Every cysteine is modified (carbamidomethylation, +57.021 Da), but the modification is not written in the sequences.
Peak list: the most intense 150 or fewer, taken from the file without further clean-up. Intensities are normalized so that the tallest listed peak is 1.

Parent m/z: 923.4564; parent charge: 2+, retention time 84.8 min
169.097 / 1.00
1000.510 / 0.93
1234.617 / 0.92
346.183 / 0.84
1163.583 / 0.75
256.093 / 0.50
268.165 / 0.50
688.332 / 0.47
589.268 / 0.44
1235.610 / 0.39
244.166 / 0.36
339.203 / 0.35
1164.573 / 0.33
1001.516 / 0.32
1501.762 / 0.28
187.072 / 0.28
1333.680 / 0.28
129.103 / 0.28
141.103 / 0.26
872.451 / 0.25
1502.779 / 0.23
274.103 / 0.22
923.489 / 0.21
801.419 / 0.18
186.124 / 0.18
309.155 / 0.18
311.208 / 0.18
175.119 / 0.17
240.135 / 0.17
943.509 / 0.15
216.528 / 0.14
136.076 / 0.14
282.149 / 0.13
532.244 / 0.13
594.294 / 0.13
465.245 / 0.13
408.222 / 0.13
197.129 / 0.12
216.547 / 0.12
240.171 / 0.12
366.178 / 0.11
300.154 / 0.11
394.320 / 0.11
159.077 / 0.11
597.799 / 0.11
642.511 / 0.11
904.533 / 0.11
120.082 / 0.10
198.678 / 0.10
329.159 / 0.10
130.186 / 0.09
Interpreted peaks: Y immonium = 136.076, int(AP-28) = 141.103, a2 = 159.077, int(AP) = 169.097, y1 = 175.119, b2 = 187.072, int(APA) = 240.135, b3-18 = 256.093, int(PAV) = 268.165, b3 = 274.103, y3-17 = 329.159, int(APAV) = 339.203, y3 = 346.183, y5 = 532.244, y6 = 589.268, b7-18 = 594.294, y7 = 688.332, y8 = 801.419, y9 = 872.451, y10 = 943.509, y11 = 1000.510, y11 M+1 = 1001.516, y12 = 1163.583, y13 = 1234.617, y13 M+1 = 1235.610, y14 = 1333.680, y16 = 1501.762
Sequence: GESAPAVAYGAAIVGADNGR
Probability correct: 0.99
PTMs: none | Molecular formula: C78H124N24O28 | Calculated mass: 1844.9017 Da | Precursor mass error: -1.9 ppm | Share of listed intensity explained: 73% | Bonds covered: 15 of 19 | Protein match: Outer membrane protein assembly factor BamB (bamB, B4EZT0) | Protein positions: 194-213 | Protein's organism: Proteus mirabilis | Precursor neutral mass: 1844.898 Da

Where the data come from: Species in the dataset: Candida albicans and Proteus mirabilis HI4320. Recorded for this sample: strain: HI4320; medium: KBM cell culture medium; treatment: none (unconditioned medium); time: 5 h. The proteins underwent trypsin digestion. Measurements were performed with Q Exactive HF as the instrument.